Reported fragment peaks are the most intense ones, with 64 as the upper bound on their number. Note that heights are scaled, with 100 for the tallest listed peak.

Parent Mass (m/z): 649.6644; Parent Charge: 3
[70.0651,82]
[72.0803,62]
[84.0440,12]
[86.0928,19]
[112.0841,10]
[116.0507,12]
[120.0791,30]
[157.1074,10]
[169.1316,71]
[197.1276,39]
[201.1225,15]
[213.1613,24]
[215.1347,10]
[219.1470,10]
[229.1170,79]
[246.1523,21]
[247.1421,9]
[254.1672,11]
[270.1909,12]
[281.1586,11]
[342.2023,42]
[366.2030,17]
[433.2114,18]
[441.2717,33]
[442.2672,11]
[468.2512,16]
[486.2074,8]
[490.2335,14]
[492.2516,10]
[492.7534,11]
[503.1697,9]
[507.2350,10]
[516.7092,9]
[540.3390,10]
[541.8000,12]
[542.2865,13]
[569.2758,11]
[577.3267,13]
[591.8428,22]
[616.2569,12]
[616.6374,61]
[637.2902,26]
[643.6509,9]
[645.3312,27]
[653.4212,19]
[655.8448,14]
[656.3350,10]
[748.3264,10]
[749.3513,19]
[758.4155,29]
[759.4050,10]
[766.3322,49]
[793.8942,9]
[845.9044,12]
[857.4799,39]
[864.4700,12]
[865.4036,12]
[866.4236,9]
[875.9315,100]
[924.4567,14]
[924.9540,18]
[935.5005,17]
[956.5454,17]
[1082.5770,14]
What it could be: {"VPPRPPGYAFVEFEDAR": "99%"}
Protein: Pre-mRNA-splicing factor SF2 (L484_006187, W9S4L6); Neutral mass: 1945.971 Da; Order not fixed by the main ion series: P3-R4, P5-Y8, A16-R17
What each peak is:
[70.0651,82] = immonium P
[72.0803,62] = immonium V
[84.0440,12] = immonium E-H2O
[86.0928,19] = unknown
[112.0841,10] = unknown
[116.0507,12] = unknown
[120.0791,30] = immonium F
[157.1074,10] = y1-H2O
[169.1316,71] = a2
[197.1276,39] = b2
[201.1225,15] = internal VE-CO
[213.1613,24] = unknown
[215.1347,10] = unknown
[219.1470,10] = internal FV-CO
[229.1170,79] = internal VE
[246.1523,21] = y2
[247.1421,9] = internal FV
[254.1672,11] = unknown
[270.1909,12] = unknown
[281.1586,11] = unknown
[342.2023,42] = b7-H2O^2+
[366.2030,17] = unknown
[433.2114,18] = y7^2+
[441.2717,33] = unknown
[442.2672,11] = unknown
[468.2512,16] = b9^2+
[486.2074,8] = unknown
[490.2335,14] = y4
[492.2516,10] = unknown
[492.7534,11] = unknown
[503.1697,9] = unknown
[507.2350,10] = unknown
[516.7092,9] = unknown
[540.3390,10] = unknown
[541.8000,12] = b10^2+
[542.2865,13] = unknown
[569.2758,11] = unknown
[577.3267,13] = unknown
[591.8428,22] = unknown
[616.2569,12] = unknown
[616.6374,61] = y16^3+
[637.2902,26] = y5
[643.6509,9] = prec-H2O^3+
[645.3312,27] = unknown
[653.4212,19] = unknown
[655.8448,14] = b12^2+
[656.3350,10] = unknown
[748.3264,10] = y6-H2O
[749.3513,19] = y13^2+
[758.4155,29] = unknown
[759.4050,10] = unknown
[766.3322,49] = y6
[793.8942,9] = b14^2+
[845.9044,12] = unknown
[857.4799,39] = unknown
[864.4700,12] = b8
[865.4036,12] = y7
[866.4236,9] = unknown
[875.9315,100] = y15^2+
[924.4567,14] = y16^2+
[924.9540,18] = y16^2+ M+1
[935.5005,17] = b9
[956.5454,17] = unknown
[1082.5770,14] = b10

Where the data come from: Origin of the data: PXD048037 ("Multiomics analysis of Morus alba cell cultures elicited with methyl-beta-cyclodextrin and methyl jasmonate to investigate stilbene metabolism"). The origin of the sample is Morus alba. Sample conditions: material: suspension culture cells; extract: total protein, phenol extraction, tryptic digest. For digestion, trypsin was used. Instrument: 6550 iFunnel Q-TOF LC/MS (fragmentation by CID).